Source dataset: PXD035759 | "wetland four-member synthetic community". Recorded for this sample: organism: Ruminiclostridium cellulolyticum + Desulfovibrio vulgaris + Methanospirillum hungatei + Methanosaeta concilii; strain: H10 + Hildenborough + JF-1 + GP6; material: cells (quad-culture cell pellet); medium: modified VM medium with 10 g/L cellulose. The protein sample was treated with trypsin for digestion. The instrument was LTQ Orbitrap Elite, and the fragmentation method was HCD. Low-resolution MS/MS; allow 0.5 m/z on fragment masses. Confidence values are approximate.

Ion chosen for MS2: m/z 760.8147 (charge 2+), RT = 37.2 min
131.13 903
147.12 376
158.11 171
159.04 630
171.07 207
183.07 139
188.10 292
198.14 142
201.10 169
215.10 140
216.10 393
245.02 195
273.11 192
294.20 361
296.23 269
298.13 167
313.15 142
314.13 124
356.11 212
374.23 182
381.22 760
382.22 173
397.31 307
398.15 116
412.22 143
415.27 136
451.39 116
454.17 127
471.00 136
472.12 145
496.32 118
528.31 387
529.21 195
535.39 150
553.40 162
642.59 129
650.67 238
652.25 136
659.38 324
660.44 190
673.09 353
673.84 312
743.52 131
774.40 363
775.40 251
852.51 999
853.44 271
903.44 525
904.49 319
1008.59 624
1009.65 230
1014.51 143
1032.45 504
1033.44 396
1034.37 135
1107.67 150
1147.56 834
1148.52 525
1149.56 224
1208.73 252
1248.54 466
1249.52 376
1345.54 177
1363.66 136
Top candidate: SANTDEEDMFSFK - very strong
Modifications: none
Chemical formula: C64H93N15O26S
Calculated monoisotopic mass: 1519.6137 Da
Explained intensity: 51%
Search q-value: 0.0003
Measured neutral mass: 1519.615 Da
Stretches of unproven order: S1-A2
Assignments:
131.13	a2
147.12	y1
159.04	b2
273.11	b3
294.20	y2
356.11	b4-H2O
374.23	b4
381.22	y3
382.22	y3 iso1
472.12	b5-NH3
528.31	y4
659.38	y5
774.40	y6
903.44	y7
904.49	y7 iso1
1014.51	y8-H2O
1032.45	y8
1033.44	y8 iso1
1147.56	y9
1148.52	y9 iso1
1248.54	y10
1249.52	y10 iso1
1345.54	y11-NH3